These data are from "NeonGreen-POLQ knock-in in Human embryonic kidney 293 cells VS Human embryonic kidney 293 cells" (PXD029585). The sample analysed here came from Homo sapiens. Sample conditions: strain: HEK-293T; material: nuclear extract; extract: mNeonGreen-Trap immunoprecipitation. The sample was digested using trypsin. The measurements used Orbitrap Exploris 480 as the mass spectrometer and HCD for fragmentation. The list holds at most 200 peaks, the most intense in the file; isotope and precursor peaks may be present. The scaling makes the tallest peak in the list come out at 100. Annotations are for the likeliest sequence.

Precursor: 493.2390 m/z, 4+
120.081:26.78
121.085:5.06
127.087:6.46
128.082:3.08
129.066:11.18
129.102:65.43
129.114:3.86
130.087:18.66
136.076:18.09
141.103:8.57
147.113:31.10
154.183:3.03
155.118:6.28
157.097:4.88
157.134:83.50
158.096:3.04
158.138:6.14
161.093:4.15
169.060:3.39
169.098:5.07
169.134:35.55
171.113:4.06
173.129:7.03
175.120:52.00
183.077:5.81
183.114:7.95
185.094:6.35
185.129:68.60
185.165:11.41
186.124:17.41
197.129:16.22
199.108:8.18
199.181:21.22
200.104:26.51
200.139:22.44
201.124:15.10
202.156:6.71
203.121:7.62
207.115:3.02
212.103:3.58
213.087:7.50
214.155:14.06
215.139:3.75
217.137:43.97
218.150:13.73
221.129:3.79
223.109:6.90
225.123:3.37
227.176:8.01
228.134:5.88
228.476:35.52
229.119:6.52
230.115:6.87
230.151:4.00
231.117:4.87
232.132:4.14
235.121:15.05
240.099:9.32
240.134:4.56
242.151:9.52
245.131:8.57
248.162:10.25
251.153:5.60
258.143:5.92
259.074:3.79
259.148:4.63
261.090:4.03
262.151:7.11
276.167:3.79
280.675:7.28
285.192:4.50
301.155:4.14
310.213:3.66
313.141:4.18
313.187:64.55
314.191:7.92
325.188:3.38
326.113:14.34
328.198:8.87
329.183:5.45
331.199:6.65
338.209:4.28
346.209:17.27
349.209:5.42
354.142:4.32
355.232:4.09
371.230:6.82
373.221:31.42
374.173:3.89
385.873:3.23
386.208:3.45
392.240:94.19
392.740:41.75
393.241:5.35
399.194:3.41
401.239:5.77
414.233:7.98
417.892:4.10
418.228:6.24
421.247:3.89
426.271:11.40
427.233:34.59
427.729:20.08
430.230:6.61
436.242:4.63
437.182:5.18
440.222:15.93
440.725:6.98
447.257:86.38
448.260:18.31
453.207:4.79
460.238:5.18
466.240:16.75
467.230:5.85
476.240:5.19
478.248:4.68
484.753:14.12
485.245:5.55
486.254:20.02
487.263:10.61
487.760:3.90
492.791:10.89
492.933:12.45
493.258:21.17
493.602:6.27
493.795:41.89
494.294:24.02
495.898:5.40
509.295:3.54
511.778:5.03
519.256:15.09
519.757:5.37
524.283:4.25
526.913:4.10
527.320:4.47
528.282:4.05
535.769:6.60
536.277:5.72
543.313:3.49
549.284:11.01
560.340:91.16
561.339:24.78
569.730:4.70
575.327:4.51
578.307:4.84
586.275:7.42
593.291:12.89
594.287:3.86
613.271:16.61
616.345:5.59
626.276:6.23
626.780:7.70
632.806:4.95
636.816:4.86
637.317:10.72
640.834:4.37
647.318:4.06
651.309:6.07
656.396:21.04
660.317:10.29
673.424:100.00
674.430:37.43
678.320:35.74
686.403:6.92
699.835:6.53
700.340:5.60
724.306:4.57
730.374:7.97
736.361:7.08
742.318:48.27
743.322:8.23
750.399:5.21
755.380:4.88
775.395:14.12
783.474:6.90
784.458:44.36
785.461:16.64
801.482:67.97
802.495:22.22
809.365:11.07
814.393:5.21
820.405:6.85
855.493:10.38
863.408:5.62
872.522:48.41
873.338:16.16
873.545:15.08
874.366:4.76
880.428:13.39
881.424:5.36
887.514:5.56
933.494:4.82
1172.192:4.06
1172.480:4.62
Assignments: 147.11 y1 +K, 248.16 y2 +T, 349.21 y3 +T, 478.25 y4 +E, 820.41 y7 +NLD, 933.49 y8 +L, 535.77 y9^2 +H, 636.82 y11^2 +DS, 258.14 b2 +KE, 371.23 b3 +L, 486.25 b4 +D, 632.81 b11^2, 129.10 y1-H2O, 130.09 y1-NH3, 331.20 y3-H2O, 460.24 y4-H2O, 240.13 b2-H2O, 235.12 b4-NH3^2, 230.15 a2
Top candidate: KELDPDDSHLNLDETTK
Confidence: 90%
Close rivals: -
Theoretical neutral mass: 1968.9276 Da; Mass error: -0.4 ppm; Matched intensity: 9%; Backbone bonds with an ion: 12 of 16; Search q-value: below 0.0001; Source protein: Bromodomain-containing protein 9 (BRD9, Q9H8M2); Protein positions: 513-529; Protein's organism: Homo sapiens; Measured neutral mass: 1968.927 Da
Probable co-eluting peptide: LAQLITQAK/2 at m/z 493.31, with 185.13 b2, 218.15 y2, 313.19 b3, 346.21 y3, 426.27 b4, 447.26 y4, 560.34 y5, 673.42 y6, 801.48 y7, 872.52 y8